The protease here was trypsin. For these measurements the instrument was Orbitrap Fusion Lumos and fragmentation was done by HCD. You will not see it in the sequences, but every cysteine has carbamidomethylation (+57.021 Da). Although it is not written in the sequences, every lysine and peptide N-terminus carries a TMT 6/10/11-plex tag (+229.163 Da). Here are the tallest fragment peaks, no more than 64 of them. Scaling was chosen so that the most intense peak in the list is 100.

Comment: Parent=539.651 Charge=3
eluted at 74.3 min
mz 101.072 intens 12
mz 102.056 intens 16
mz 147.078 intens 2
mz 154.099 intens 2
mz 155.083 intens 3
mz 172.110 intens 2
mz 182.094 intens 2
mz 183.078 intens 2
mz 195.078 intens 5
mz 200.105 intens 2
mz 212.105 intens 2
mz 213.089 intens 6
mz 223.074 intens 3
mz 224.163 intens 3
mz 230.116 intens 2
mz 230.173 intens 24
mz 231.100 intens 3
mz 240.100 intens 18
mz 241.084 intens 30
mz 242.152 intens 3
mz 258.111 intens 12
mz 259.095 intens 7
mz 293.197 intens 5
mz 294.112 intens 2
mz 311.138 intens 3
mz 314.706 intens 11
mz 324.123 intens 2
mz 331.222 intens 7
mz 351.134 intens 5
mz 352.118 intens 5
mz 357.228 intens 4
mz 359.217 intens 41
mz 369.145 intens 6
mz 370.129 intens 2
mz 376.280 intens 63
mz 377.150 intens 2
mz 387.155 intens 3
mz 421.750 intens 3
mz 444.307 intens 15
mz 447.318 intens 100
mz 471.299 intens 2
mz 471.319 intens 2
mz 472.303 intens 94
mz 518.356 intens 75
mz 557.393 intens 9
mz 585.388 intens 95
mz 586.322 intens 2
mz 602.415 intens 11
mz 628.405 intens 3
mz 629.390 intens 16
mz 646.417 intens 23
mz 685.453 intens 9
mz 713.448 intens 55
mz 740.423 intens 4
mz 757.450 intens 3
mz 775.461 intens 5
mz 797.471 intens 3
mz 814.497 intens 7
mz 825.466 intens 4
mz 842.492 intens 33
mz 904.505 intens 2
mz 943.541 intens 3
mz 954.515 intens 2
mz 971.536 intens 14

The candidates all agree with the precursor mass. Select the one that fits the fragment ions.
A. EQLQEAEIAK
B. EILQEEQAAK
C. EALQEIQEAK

Pick B, EILQEEQAAK.

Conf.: 0.99
Peaks accounted for:
m/z 447.318: y2
m/z 585.388: b3
m/z 472.303: b2
m/z 518.356: y3
m/z 376.280: y1
m/z 713.448: b4
m/z 359.217: b1
m/z 842.492: b5
m/z 241.084: internal EE-H2O
m/z 230.173: intact tag
m/z 646.417: y4
m/z 240.100: internal QE-H2O
m/z 629.390: y4-NH3
m/z 102.056: immonium E
m/z 444.307: a2
m/z 971.536: b6
m/z 258.111: internal QE
m/z 101.072: immonium Q
m/z 685.453: a4
m/z 557.393: a3
m/z 259.095: internal EE
m/z 331.222: a1
m/z 814.497: a5
m/z 369.145: internal QEE-H2O
m/z 775.461: y5
m/z 825.466: b5-NH3
m/z 943.541: a6
m/z 231.100: internal EE-CO
m/z 628.405: y4-H2O
m/z 224.163: y2++
m/z 757.450: y5-H2O
m/z 242.152: internal LQ
m/z 387.155: internal QEE
m/z 904.505: y6
m/z 200.105: internal QA
m/z 172.110: internal QA-CO
m/z 230.116: internal QE-CO
m/z 954.515: b6-NH3